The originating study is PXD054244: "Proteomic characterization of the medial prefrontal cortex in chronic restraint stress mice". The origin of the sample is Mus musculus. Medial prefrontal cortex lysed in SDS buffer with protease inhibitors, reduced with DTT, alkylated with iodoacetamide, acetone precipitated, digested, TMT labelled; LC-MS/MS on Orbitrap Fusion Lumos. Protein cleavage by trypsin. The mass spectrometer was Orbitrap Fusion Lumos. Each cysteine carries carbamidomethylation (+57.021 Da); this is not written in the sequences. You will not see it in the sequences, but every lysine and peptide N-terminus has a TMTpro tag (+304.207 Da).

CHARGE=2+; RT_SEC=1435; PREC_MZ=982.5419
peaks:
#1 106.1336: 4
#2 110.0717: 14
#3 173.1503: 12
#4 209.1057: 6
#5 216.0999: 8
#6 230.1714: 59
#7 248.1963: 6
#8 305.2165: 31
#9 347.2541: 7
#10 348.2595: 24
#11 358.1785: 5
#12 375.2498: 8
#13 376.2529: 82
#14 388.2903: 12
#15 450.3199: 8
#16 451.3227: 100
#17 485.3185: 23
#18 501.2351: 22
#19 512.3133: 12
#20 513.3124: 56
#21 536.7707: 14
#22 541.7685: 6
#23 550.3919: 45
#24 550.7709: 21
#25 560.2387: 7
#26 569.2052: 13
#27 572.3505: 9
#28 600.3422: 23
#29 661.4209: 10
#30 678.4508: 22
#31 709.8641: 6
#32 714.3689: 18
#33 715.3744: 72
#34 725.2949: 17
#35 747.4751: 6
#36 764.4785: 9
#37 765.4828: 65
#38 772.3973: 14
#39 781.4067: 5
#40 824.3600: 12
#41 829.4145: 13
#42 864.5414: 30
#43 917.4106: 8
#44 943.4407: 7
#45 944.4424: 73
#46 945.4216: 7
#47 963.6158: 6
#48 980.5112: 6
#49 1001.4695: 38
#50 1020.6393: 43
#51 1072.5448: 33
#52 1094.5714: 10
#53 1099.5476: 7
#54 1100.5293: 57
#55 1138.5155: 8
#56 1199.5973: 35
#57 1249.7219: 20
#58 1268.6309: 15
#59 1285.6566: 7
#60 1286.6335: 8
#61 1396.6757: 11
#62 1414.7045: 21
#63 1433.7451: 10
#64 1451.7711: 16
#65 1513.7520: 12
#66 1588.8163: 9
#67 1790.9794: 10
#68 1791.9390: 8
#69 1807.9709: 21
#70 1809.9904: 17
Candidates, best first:
1. AHSDGGDGVVSQVK - near certain, 99%
PTMs: only the fixed ones; Theoretical neutral mass: 1963.0620 Da; Bond coverage: 13 of 13; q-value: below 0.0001; Observed mass: 1963.069 Da
Identified fragments:
451.3227 → y(1) +K
550.3919 → y(2) +V
678.4508 → y(3) +Q
765.4828 → y(4) +S
864.5414 → y(5) +V
963.6158 → y(6) +V
1020.6393 → y(7) +G
1249.7219 → y(10) +GGD
1451.7711 → y(12) +SD
1588.8163 → y(13) +H
376.2529 → b(1) +A
513.3124 → b(2) +H
600.3422 → b(3) +S
715.3744 → b(4) +D
772.3973 → b(5) +G
829.4145 → b(6) +G
944.4424 → b(7) +D
1001.4695 → b(8) +G
501.2351 → b(8) 2+
1100.5293 → b(9) +V
550.7709 → b(9) 2+
1199.5973 → b(10) +V
1286.6335 → b(11) +S
1414.7045 → b(12) +Q
1513.7520 → b(13) +V
661.4209 → y(3)-NH3
747.4751 → y(4)-H2O
1433.7451 → y(12)-H2O
541.7685 → b(9)-H2O 2+
1268.6309 → b(11)-H2O
1396.6757 → b(12)-H2O
348.2595 → a(1)
485.3185 → a(2)
572.3505 → a(3)
1072.5448 → a(9)
216.0999 → int(SQ)
110.0717 → Imm-H
305.2165 → intact tag